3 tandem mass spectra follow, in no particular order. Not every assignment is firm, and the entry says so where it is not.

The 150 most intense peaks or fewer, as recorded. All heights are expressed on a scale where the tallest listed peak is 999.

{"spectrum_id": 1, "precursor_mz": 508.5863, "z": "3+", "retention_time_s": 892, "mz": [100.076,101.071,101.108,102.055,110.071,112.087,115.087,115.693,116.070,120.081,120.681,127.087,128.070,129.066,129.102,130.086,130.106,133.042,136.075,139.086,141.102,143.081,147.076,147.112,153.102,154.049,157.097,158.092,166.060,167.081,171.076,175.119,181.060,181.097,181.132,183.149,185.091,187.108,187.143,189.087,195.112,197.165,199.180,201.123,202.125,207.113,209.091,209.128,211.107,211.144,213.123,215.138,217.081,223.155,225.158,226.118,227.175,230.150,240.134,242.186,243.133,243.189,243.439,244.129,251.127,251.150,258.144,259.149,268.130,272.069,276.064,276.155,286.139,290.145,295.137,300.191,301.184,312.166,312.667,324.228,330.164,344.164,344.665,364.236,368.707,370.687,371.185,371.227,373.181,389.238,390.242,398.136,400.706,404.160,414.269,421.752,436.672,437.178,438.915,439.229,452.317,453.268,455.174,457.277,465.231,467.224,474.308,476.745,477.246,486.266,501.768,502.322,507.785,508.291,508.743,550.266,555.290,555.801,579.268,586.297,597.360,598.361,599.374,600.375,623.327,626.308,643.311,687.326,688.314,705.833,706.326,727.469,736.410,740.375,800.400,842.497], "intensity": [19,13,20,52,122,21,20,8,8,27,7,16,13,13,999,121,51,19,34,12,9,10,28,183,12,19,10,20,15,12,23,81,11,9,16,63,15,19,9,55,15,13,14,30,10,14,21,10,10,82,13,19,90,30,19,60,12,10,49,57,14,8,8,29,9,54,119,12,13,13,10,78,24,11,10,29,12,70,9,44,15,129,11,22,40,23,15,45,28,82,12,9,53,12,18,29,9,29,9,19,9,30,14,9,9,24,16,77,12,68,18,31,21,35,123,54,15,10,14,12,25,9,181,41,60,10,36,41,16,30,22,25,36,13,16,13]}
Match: KKIIETENMM(ox)DR (25%); else KKIIETENM(ox)MDR (25%); else TSFTQEQIEALEK (5%)
Ions assigned for the leading candidate:
129.10 b2(2+)
175.12 y1
242.19 b4(2+)
102.06 imm(E)
421.75 b7(2+)
437.18 y3
373.18 y3-64
112.09 imm(R-17)
101.11 a1
158.09 y1-17
842.50 b7
290.15 y2

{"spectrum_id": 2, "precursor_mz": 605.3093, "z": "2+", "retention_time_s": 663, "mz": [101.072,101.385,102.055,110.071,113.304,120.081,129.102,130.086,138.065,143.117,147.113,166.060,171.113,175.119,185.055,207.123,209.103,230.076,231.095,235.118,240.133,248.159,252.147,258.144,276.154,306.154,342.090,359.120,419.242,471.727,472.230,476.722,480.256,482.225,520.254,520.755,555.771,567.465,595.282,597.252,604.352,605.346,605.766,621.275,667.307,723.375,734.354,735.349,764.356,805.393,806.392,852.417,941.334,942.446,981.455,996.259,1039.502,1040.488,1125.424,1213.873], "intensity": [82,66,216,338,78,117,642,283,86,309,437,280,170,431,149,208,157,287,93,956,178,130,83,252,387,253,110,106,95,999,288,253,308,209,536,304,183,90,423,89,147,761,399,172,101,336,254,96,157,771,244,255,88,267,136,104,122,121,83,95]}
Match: VAPHALSEEEK (99%)
Modified residues: none
Ions assigned:
471.73 y8(2+)
235.12 internal-PH
805.39 y7
129.10 y1-18
520.25 y9(2+)
147.11 y1
276.15 y2
110.07 imm(H)
143.12 a2
520.76 y9(2+) iso1
472.23 y8(2+) iso1
130.09 y1-17
942.45 y8
734.35 y6
306.15 internal-APH
258.14 y2-18
806.39 y7 iso1
102.06 imm(E)
207.12 internal-PH-28
555.77 y10(2+)
621.28 y5
171.11 b2
209.10 internal-HA
1039.50 y9
419.24 internal-PHAL
Looks chimeric with: DNEEKDSAFR (2+, m/z 605.77): y1 175.12, b2 230.08, b3 359.12, y4 480.26, y5 595.28, y6 723.38, y7 852.42, y8 981.46

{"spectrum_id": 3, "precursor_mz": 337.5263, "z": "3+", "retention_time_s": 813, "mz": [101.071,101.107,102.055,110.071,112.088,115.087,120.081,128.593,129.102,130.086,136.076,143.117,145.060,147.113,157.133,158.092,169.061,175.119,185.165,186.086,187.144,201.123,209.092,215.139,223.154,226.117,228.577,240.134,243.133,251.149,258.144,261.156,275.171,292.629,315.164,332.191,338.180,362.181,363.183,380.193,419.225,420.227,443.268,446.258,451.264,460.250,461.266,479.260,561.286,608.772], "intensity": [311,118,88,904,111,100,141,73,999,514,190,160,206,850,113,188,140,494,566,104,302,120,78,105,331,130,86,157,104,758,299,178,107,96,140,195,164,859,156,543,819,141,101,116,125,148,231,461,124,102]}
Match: HLEVISGQK (99%)
Modified residues: none
Ions assigned:
129.10 y1-18
110.07 imm(H)
362.18 b3-18
147.11 y1
419.23 y4
251.15 b2
380.19 b3
130.09 y1-17
479.26 b4
223.15 a2
101.07 imm(Q)
258.14 y2-17
145.06 internal-SG
332.19 y3
158.09 internal-GQ-28
240.13 b4(2+)
363.18 b3-18 iso1
420.23 y4 iso1
315.16 y3-17
451.26 a4
201.12 internal-IS
101.11 imm(K)
275.17 y2
215.14 internal-LE-28
186.09 internal-GQ
243.13 internal-LE
102.06 imm(E)

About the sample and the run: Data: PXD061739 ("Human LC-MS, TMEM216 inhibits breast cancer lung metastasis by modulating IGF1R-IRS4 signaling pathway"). Sampled organism(s): Homo sapiens. Sample conditions: strain: 293FT; material: cells; genotype: Flag-TMEM216 expression; treatment: Flag pull-down, bait TMEM216; extract: anti-Flag affinity eluate, SDS-PAGE gel band. The proteins underwent trypsin digestion. MS2 spectra: HCD, acquired on Q Exactive.